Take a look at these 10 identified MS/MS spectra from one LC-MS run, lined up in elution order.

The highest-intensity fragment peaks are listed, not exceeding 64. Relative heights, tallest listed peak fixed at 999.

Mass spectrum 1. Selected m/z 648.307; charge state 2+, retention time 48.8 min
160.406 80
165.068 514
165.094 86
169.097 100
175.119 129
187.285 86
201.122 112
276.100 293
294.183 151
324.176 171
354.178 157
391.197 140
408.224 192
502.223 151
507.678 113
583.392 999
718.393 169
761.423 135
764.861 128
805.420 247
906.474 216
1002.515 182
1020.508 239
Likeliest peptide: M[Oxidation]QNTSAPAANFK
How sure: secure, 99%
Not ruled out: none
PTMs: oxidation on M1; Molecular formula: C54H86N16O19S; Neutral mass: 1294.599 Da; Residues the ladder does not order: M1-Q2, P7-A9, F11-K12
Annotated peaks:
160.406 80 unassigned
165.068 514 unassigned
165.094 86 unassigned
169.097 100 int AP
175.119 129 unassigned
187.285 86 unassigned
201.122 112 unassigned
276.100 293 b2+
294.183 151 y2+
324.176 171 y6++
354.178 157 int PAAN
391.197 140 y3-NH3+
408.224 192 y3+
502.223 151 unassigned
507.678 113 unassigned
583.392 999 unassigned
718.393 169 y7+
761.423 135 unassigned
764.861 128 unassigned
805.420 247 y8+
906.474 216 y9+
1002.515 182 y10-H2O+
1020.508 239 y10+

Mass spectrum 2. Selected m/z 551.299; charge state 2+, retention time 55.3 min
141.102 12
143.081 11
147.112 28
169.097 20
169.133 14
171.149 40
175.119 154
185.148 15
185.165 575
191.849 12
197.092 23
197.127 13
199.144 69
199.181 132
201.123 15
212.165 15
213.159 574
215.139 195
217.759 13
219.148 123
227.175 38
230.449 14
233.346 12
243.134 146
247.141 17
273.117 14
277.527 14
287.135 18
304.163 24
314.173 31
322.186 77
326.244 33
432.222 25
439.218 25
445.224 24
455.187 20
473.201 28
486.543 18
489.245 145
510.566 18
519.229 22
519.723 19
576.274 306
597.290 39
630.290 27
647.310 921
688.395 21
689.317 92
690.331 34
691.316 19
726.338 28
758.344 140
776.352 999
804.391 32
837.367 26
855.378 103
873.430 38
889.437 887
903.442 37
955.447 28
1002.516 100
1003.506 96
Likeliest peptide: VLIEASGQER
How sure: secure, 99%
Not ruled out: none
PTMs: none; Molecular formula: C46H80N14O17; Neutral mass: 1100.583 Da; Residues the ladder does not order: none
Annotated peaks:
141.102 12 unassigned
143.081 11 unassigned
147.112 28 unassigned
169.097 20 unassigned
169.133 14 unassigned
171.149 40 unassigned
175.119 154 y1+
185.148 15 unassigned
185.165 575 a2+
191.849 12 unassigned
197.092 23 unassigned
197.127 13 unassigned
199.144 69 unassigned
199.181 132 int LI-CO
201.123 15 unassigned
212.165 15 unassigned
213.159 574 b2+
215.139 195 int IE-CO
217.759 13 unassigned
219.148 123 unassigned
227.175 38 int LI
230.449 14 unassigned
233.346 12 unassigned
243.134 146 int IE
247.141 17 unassigned
273.117 14 int SGQ
277.527 14 unassigned
287.135 18 y2-NH3+
304.163 24 y2+
314.173 31 int IEA
322.186 77 unassigned
326.244 33 b3+
432.222 25 y3+
439.218 25 unassigned
445.224 24 y8++
455.187 20 unassigned
473.201 28 unassigned
486.543 18 unassigned
489.245 145 y4+
510.566 18 unassigned
519.229 22 unassigned
519.723 19 unassigned
576.274 306 y5+
597.290 39 unassigned
630.290 27 y6-NH3+
647.310 921 y6+
688.395 21 unassigned
689.317 92 unassigned
690.331 34 unassigned
691.316 19 unassigned
726.338 28 unassigned
758.344 140 y7-H2O+
776.352 999 y7+
804.391 32 unassigned
837.367 26 unassigned
855.378 103 unassigned
873.430 38 unassigned
889.437 887 y8+
903.442 37 unassigned
955.447 28 unassigned
1002.516 100 y9+
1003.506 96 unassigned

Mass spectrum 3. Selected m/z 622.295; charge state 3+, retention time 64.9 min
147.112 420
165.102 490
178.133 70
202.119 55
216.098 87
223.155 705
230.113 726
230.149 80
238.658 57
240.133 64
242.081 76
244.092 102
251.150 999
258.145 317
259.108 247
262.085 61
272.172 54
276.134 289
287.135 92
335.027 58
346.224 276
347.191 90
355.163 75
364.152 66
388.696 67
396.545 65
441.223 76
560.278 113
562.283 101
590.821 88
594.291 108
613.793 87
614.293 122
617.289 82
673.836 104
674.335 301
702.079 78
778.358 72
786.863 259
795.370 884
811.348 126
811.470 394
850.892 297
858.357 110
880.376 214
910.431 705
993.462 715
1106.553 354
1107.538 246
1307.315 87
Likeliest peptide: FQNEIDRDDGLTNAEK
How sure: probable, 90%
Not ruled out: none
PTMs: none; Molecular formula: C77H121N23O31; Neutral mass: 1863.863 Da; Residues the ladder does not order: F1-Q2, N3-E4, D6-L11, T12-N13
Annotated peaks:
147.112 420 y1+
165.102 490 unassigned
178.133 70 unassigned
202.119 55 unassigned
216.098 87 unassigned
223.155 705 unassigned
230.113 726 unassigned
230.149 80 unassigned
238.658 57 unassigned
240.133 64 unassigned
242.081 76 unassigned
244.092 102 unassigned
251.150 999 unassigned
258.145 317 y2-H2O+
259.108 247 b2-NH3+
262.085 61 unassigned
272.172 54 unassigned
276.134 289 b2+
287.135 92 int TNA
335.027 58 unassigned
346.224 276 unassigned
347.191 90 y3+
355.163 75 unassigned
364.152 66 unassigned
388.696 67 unassigned
396.545 65 unassigned
441.223 76 unassigned
560.278 113 unassigned
562.283 101 y5+
590.821 88 unassigned
594.291 108 unassigned
613.793 87 unassigned
614.293 122 b5-H2O+
617.289 82 y11++
673.836 104 y12++
674.335 301 unassigned
702.079 78 unassigned
778.358 72 unassigned
786.863 259 b14-NH3++
795.370 884 b14++
811.348 126 unassigned
811.470 394 unassigned
850.892 297 b15-H2O++
858.357 110 unassigned
880.376 214 unassigned
910.431 705 unassigned
993.462 715 unassigned
1106.553 354 unassigned
1107.538 246 unassigned
1307.315 87 unassigned
Probable co-eluting peptide: HLLDDFNNQK (2+), giving 251.150 -> b2+; 594.291 -> b5+; 880.376 -> y7+; 993.462 -> y8+; 1106.553 -> y9+

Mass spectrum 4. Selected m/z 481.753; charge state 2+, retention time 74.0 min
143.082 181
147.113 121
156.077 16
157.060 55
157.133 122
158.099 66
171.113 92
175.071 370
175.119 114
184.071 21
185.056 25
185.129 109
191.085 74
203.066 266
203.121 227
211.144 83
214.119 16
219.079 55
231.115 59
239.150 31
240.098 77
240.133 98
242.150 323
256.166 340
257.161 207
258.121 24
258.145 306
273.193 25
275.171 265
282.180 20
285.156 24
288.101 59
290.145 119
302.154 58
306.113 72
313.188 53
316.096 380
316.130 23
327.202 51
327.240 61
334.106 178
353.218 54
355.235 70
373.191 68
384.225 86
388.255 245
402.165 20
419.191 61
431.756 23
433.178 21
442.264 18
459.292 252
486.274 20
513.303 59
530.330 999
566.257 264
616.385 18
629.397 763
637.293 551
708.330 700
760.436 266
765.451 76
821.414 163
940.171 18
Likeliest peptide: DSMVAALQK
How sure: secure, 99%
Not ruled out: none
PTMs: none; Molecular formula: C40H71N11O14S; Neutral mass: 961.491 Da; Residues the ladder does not order: D1-S2
Annotated peaks:
143.082 181 int AA
147.113 121 y1+
156.077 16 unassigned
157.060 55 unassigned
157.133 122 int AL-CO
158.099 66 unassigned
171.113 92 int VA
175.071 370 a2+
175.119 114 unassigned
184.071 21 unassigned
185.056 25 b2-H2O+
185.129 109 int AL
191.085 74 int SM-CO
203.066 266 b2+
203.121 227 int MV-CO
211.144 83 unassigned
214.119 16 unassigned
219.079 55 int SM
231.115 59 int MV
239.150 31 unassigned
240.098 77 unassigned
240.133 98 unassigned
242.150 323 int LQ
256.166 340 int AAL
257.161 207 y2-H2O+
258.121 24 unassigned
258.145 306 y2-NH3+
273.193 25 unassigned
275.171 265 y2+
282.180 20 unassigned
285.156 24 unassigned
288.101 59 unassigned
290.145 119 unassigned
302.154 58 int MVA
306.113 72 a3+
313.188 53 int ALQ
316.096 380 b3-H2O+
316.130 23 unassigned
327.202 51 unassigned
327.240 61 unassigned
334.106 178 b3+
353.218 54 unassigned
355.235 70 int VAAL
373.191 68 int MVAA
384.225 86 int AALQ
388.255 245 y3+
402.165 20 unassigned
419.191 61 unassigned
431.756 23 unassigned
433.178 21 b4+
442.264 18 y4-NH3+
459.292 252 y4+
486.274 20 unassigned
513.303 59 y5-NH3+
530.330 999 y5+
566.257 264 unassigned
616.385 18 unassigned
629.397 763 y6+
637.293 551 unassigned
708.330 700 unassigned
760.436 266 y7+
765.451 76 unassigned
821.414 163 unassigned
940.171 18 unassigned

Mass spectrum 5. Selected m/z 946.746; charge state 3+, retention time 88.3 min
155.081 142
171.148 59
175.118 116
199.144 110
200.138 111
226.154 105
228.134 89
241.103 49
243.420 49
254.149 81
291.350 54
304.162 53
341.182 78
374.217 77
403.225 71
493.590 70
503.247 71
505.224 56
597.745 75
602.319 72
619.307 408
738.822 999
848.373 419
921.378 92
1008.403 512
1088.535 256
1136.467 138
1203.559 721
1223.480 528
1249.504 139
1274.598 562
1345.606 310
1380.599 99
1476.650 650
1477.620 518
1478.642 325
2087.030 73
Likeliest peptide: NLTTGGNC[Carbamidomethyl]TGASDIPGVSQC[Carbamidomethyl]GGDSEVER
How sure: probable, 90%
Not ruled out: none
PTMs: carbamidomethylation on C8 and carbamidomethylation on C20; Molecular formula: C110H180N36O48S2; Neutral mass: 2837.216 Da; Residues the ladder does not order: N1-L2, T3-D13, P15-V17, G21-D23, S24-E25
Annotated peaks:
155.081 142 int PG
171.148 59 unassigned
175.118 116 y1+
199.144 110 unassigned
200.138 111 a2+
226.154 105 unassigned
228.134 89 b2+
241.103 49 unassigned
243.420 49 unassigned
254.149 81 int PGV
291.350 54 unassigned
304.162 53 y2+
341.182 78 int PGVS
374.217 77 unassigned
403.225 71 y3+
493.590 70 unassigned
503.247 71 unassigned
505.224 56 unassigned
597.745 75 unassigned
602.319 72 unassigned
619.307 408 y5+
738.822 999 y14++
848.373 419 y8+
921.378 92 unassigned
1008.403 512 y9+
1088.535 256 unassigned
1136.467 138 y10+
1203.559 721 unassigned
1223.480 528 y11+
1249.504 139 b13+
1274.598 562 unassigned
1345.606 310 unassigned
1380.599 99 unassigned
1476.650 650 y14+
1477.620 518 unassigned
1478.642 325 unassigned
2087.030 73 unassigned

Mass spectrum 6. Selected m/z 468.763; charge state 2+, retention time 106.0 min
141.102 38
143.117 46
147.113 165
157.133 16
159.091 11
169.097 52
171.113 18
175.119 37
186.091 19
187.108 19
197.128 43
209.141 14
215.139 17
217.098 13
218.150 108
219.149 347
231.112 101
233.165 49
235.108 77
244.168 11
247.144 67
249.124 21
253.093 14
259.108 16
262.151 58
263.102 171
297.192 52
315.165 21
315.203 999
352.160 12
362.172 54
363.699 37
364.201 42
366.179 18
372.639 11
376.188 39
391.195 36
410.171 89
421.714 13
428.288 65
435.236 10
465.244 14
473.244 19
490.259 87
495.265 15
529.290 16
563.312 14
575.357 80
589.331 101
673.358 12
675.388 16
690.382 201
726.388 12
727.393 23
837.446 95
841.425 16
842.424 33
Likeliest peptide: VFDFIPAK
How sure: secure, 99%
Not ruled out: none
PTMs: none; Molecular formula: C47H69N9O11; Neutral mass: 935.511 Da; Residues the ladder does not order: none
Annotated peaks:
141.102 38 int PA-CO
143.117 46 unassigned
147.113 165 y1+
157.133 16 unassigned
159.091 11 unassigned
169.097 52 int PA
171.113 18 unassigned
175.119 37 unassigned
186.091 19 unassigned
187.108 19 unassigned
197.128 43 unassigned
209.141 14 unassigned
215.139 17 unassigned
217.098 13 unassigned
218.150 108 y2+
219.149 347 a2+
231.112 101 unassigned
233.165 49 unassigned
235.108 77 int FD-CO
244.168 11 unassigned
247.144 67 b2+
249.124 21 unassigned
253.093 14 unassigned
259.108 16 unassigned
262.151 58 unassigned
263.102 171 int FD
297.192 52 y3-H2O+
315.165 21 unassigned
315.203 999 y3+
352.160 12 unassigned
362.172 54 b3+
363.699 37 unassigned
364.201 42 unassigned
366.179 18 unassigned
372.639 11 unassigned
376.188 39 int DFI
391.195 36 unassigned
410.171 89 int FDF
421.714 13 unassigned
428.288 65 y4+
435.236 10 unassigned
465.244 14 unassigned
473.244 19 unassigned
490.259 87 unassigned
495.265 15 unassigned
529.290 16 unassigned
563.312 14 unassigned
575.357 80 y5+
589.331 101 unassigned
673.358 12 y6-NH3+
675.388 16 unassigned
690.382 201 y6+
726.388 12 unassigned
727.393 23 unassigned
837.446 95 y7+
841.425 16 unassigned
842.424 33 unassigned
Probable co-eluting peptide: EFGLLDHVVESR (3+), giving 175.119 -> y1+; 262.151 -> y2+; 391.195 -> y3+; 490.259 -> y4+; 589.331 -> y5+; 726.388 -> y6+

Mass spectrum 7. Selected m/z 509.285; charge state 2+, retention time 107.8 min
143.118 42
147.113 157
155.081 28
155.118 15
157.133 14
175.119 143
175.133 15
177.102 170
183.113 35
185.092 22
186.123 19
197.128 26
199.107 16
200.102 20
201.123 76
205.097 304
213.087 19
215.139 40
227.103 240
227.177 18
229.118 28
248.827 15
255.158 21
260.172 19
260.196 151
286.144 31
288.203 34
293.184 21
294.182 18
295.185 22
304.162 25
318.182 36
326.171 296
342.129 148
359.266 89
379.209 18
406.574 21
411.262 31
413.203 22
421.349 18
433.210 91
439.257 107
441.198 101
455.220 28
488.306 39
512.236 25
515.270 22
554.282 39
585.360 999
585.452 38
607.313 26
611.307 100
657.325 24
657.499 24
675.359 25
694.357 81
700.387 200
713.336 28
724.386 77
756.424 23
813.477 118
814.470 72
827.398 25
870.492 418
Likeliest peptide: FGLDPEVLK
How sure: secure, 99%
Not ruled out: none
PTMs: none; Molecular formula: C48H76N10O14; Neutral mass: 1016.555 Da; Residues the ladder does not order: none
Annotated peaks:
143.118 42 unassigned
147.113 157 y1+
155.081 28 unassigned
155.118 15 unassigned
157.133 14 unassigned
175.119 143 unassigned
175.133 15 unassigned
177.102 170 a2+
183.113 35 unassigned
185.092 22 int DP-CO
186.123 19 unassigned
197.128 26 unassigned
199.107 16 int PE-CO
200.102 20 unassigned
201.123 76 int LD-CO
205.097 304 b2+
213.087 19 int DP
215.139 40 unassigned
227.103 240 int PE
227.177 18 unassigned
229.118 28 int LD
248.827 15 unassigned
255.158 21 unassigned
260.172 19 unassigned
260.196 151 y2+
286.144 31 unassigned
288.203 34 unassigned
293.184 21 y5++
294.182 18 unassigned
295.185 22 unassigned
304.162 25 unassigned
318.182 36 b3+
326.171 296 int LDP
342.129 148 int DPE
359.266 89 y3+
379.209 18 unassigned
406.574 21 unassigned
411.262 31 unassigned
413.203 22 unassigned
421.349 18 unassigned
433.210 91 b4+
439.257 107 int PEVL
441.198 101 int DPEV
455.220 28 unassigned
488.306 39 y4+
512.236 25 unassigned
515.270 22 unassigned
554.282 39 unassigned
585.360 999 y5+
585.452 38 unassigned
607.313 26 unassigned
611.307 100 unassigned
657.325 24 unassigned
657.499 24 unassigned
675.359 25 unassigned
694.357 81 unassigned
700.387 200 y6+
713.336 28 unassigned
724.386 77 unassigned
756.424 23 unassigned
813.477 118 y7+
814.470 72 unassigned
827.398 25 unassigned
870.492 418 y8+

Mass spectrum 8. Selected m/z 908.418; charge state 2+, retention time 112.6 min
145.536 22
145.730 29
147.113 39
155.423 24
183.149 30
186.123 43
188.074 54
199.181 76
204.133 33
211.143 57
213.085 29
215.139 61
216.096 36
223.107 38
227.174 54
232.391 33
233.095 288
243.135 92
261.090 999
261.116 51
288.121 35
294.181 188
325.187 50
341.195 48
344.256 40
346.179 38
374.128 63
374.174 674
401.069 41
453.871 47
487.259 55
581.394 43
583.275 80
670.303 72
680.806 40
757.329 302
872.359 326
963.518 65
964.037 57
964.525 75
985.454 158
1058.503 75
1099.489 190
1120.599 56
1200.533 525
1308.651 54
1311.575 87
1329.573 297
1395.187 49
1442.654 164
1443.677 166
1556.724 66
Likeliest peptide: MEILETNIDSSSSDFK
How sure: secure, 99%
Not ruled out: none
PTMs: none; Molecular formula: C76H122N18O31S; Neutral mass: 1814.821 Da; Residues the ladder does not order: M1-E2, S12-D14
Annotated peaks:
145.536 22 unassigned
145.730 29 unassigned
147.113 39 y1+
155.423 24 unassigned
183.149 30 unassigned
186.123 43 unassigned
188.074 54 unassigned
199.181 76 int IL-CO
204.133 33 unassigned
211.143 57 unassigned
213.085 29 unassigned
215.139 61 int EI-CO
216.096 36 int TN
223.107 38 unassigned
227.174 54 int IL
232.391 33 unassigned
233.095 288 a2+
243.135 92 int EI
261.090 999 b2+
261.116 51 unassigned
288.121 35 unassigned
294.181 188 y2+
325.187 50 unassigned
341.195 48 unassigned
344.256 40 unassigned
346.179 38 a3+
374.128 63 unassigned
374.174 674 b3+
401.069 41 unassigned
453.871 47 unassigned
487.259 55 b4+
581.394 43 unassigned
583.275 80 y5+
670.303 72 y6+
680.806 40 unassigned
757.329 302 y7+
872.359 326 y8+
963.518 65 unassigned
964.037 57 unassigned
964.525 75 unassigned
985.454 158 y9+
1058.503 75 unassigned
1099.489 190 y10+
1120.599 56 unassigned
1200.533 525 y11+
1308.651 54 unassigned
1311.575 87 y12-H2O+
1329.573 297 y12+
1395.187 49 unassigned
1442.654 164 y13+
1443.677 166 unassigned
1556.724 66 unassigned

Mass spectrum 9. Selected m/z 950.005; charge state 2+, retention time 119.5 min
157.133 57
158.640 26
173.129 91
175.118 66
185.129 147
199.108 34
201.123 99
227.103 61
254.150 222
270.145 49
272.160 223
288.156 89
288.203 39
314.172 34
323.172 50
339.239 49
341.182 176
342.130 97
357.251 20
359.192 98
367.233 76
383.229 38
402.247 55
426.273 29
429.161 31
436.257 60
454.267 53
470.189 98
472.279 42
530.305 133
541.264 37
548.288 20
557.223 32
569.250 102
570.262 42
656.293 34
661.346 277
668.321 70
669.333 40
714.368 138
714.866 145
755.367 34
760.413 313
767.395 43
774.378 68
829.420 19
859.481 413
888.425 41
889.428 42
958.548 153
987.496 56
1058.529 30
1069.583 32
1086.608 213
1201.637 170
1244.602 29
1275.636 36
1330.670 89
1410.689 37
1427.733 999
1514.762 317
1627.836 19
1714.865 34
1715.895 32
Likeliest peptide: IASLSPEDQVVVMQNLR
How sure: secure, 99%
Not ruled out: none
PTMs: none; Molecular formula: C81H139N23O27S; Neutral mass: 1897.995 Da; Residues the ladder does not order: I1-A2
Annotated peaks:
157.133 57 a2+
158.640 26 unassigned
173.129 91 int SL-CO
175.118 66 y1+
185.129 147 b2+
199.108 34 int PE-CO
201.123 99 int SL
227.103 61 int PE
254.150 222 b3-H2O+
270.145 49 int SLS-H2O
272.160 223 b3+
288.156 89 int SLS
288.203 39 y2+
314.172 34 unassigned
323.172 50 unassigned
339.239 49 unassigned
341.182 176 unassigned
342.130 97 int PED
357.251 20 unassigned
359.192 98 int ASLS
367.233 76 b4-H2O+
383.229 38 unassigned
402.247 55 y3+
426.273 29 int QVVV
429.161 31 int SPED
436.257 60 unassigned
454.267 53 b5-H2O+
470.189 98 int PEDQ
472.279 42 b5+
530.305 133 y4+
541.264 37 unassigned
548.288 20 unassigned
557.223 32 unassigned
569.250 102 unassigned
570.262 42 unassigned
656.293 34 unassigned
661.346 277 y5+
668.321 70 int PEDQVV
669.333 40 unassigned
714.368 138 y12++
714.866 145 y12++ isotope
755.367 34 unassigned
760.413 313 y6+
767.395 43 unassigned
774.378 68 unassigned
829.420 19 unassigned
859.481 413 y7+
888.425 41 unassigned
889.428 42 unassigned
958.548 153 y8+
987.496 56 unassigned
1058.529 30 unassigned
1069.583 32 y9-NH3+
1086.608 213 y9+
1201.637 170 y10+
1244.602 29 unassigned
1275.636 36 unassigned
1330.670 89 y11+
1410.689 37 y12-NH3+
1427.733 999 y12+
1514.762 317 y13+
1627.836 19 y14+
1714.865 34 y15+
1715.895 32 unassigned

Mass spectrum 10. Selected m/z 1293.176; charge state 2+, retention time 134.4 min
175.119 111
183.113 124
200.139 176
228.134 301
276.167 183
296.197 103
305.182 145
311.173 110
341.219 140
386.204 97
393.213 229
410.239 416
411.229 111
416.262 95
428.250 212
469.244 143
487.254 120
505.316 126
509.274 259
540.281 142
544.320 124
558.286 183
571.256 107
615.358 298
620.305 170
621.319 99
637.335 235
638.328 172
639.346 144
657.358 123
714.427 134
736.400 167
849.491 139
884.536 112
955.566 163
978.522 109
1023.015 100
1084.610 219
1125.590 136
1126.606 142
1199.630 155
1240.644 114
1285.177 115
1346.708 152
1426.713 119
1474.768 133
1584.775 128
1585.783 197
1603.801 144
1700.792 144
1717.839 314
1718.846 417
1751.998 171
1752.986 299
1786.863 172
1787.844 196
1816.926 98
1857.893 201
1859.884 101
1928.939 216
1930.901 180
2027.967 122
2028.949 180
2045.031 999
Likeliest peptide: QVISLPMVNEQFDEAGLVAQLQR
How sure: secure, 99%
Not ruled out: none
PTMs: none; Molecular formula: C113H185N31O36S; Neutral mass: 2584.337 Da; Residues the ladder does not order: Q1-V2, P6-M7, G16-L17, L21-Q22
Annotated peaks:
175.119 111 y1+
183.113 124 unassigned
200.139 176 a2+
228.134 301 b2+
276.167 183 unassigned
296.197 103 unassigned
305.182 145 unassigned
311.173 110 unassigned
341.219 140 b3+
386.204 97 unassigned
393.213 229 unassigned
410.239 416 b4-H2O+
411.229 111 b4-NH3+
416.262 95 y3+
428.250 212 b4+
469.244 143 unassigned
487.254 120 unassigned
505.316 126 unassigned
509.274 259 unassigned
540.281 142 unassigned
544.320 124 y4+
558.286 183 unassigned
571.256 107 int PMVNE
615.358 298 y5+
620.305 170 unassigned
621.319 99 unassigned
637.335 235 unassigned
638.328 172 unassigned
639.346 144 unassigned
657.358 123 unassigned
714.427 134 y6+
736.400 167 unassigned
849.491 139 unassigned
884.536 112 y8+
955.566 163 y9+
978.522 109 unassigned
1023.015 100 y18++
1084.610 219 y10+
1125.590 136 unassigned
1126.606 142 unassigned
1199.630 155 y11+
1240.644 114 unassigned
1285.177 115 unassigned
1346.708 152 y12+
1426.713 119 unassigned
1474.768 133 y13+
1584.775 128 unassigned
1585.783 197 y14-H2O+
1603.801 144 y14+
1700.792 144 unassigned
1717.839 314 y15+
1718.846 417 y15+ isotope
1751.998 171 unassigned
1752.986 299 unassigned
1786.863 172 unassigned
1787.844 196 unassigned
1816.926 98 y16+
1857.893 201 unassigned
1859.884 101 unassigned
1928.939 216 unassigned
1930.901 180 unassigned
2027.967 122 y18-NH3+
2028.949 180 unassigned
2045.031 999 y18+

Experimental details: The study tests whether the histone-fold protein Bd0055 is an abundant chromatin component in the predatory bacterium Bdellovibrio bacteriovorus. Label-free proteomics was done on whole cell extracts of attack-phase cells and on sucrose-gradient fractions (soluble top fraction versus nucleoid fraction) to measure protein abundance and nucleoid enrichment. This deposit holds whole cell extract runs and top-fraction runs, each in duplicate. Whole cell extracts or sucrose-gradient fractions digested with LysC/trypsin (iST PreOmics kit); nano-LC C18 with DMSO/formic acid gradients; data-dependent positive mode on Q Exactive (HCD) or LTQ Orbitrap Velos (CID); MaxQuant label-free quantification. Sample conditions: organism: Bdellovibrio bacteriovorus; material: cells; extract: whole cell extract; method: Q Exactive, HCD, 120 min gradient. Proteolytic enzyme: trypsin. Peptides were fragmented with HCD.